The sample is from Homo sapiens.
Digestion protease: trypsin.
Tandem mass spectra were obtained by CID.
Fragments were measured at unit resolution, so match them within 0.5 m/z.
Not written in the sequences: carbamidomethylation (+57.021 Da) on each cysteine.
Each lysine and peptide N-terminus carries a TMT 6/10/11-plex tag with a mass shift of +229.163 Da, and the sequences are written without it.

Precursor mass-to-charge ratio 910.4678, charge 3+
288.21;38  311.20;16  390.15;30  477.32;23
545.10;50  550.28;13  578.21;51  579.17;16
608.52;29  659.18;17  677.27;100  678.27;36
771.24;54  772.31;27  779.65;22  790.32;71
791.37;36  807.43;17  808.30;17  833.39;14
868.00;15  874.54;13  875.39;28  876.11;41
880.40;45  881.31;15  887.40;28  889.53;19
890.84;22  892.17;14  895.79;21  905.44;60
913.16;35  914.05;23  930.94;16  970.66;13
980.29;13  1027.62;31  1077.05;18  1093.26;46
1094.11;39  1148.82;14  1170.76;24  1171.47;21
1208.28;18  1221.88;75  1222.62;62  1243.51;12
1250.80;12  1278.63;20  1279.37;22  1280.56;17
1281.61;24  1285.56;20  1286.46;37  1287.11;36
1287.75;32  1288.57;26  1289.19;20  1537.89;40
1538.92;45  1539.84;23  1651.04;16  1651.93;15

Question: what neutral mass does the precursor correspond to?
2728.382 Da, where the mass equals 3 times (m/z − 1.00728).

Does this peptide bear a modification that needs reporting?
The answer is no.

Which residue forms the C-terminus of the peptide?
Residue: arginine (R).

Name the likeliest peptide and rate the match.
CSTVLDPNVLVTCNRPEQEIR
Probability correct: 99%

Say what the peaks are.
288.21 → y2
390.15 → b1
477.32 → b2
545.10 → y4
550.28 → a3
578.21 → b3
579.17 → b3 13C
659.18 → b4-H2O
677.27 → b4
678.27 → b4 13C
771.24 → y6
790.32 → b5
791.37 → b5 13C
807.43 → y13^2+
887.40 → b6-H2O
905.44 → b6
913.16 → y15^2+
970.66 → y16^2+
980.29 → b15^2+
1077.05 → y18^2+
1093.26 → b17^2+
1170.76 → y20^2+
1221.88 → b19^2+
1278.63 → b20^2+
1285.56 → y10-NH3

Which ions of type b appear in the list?
b1, b2, b3, b4, b5, b6, b15, b17, b19 and b20.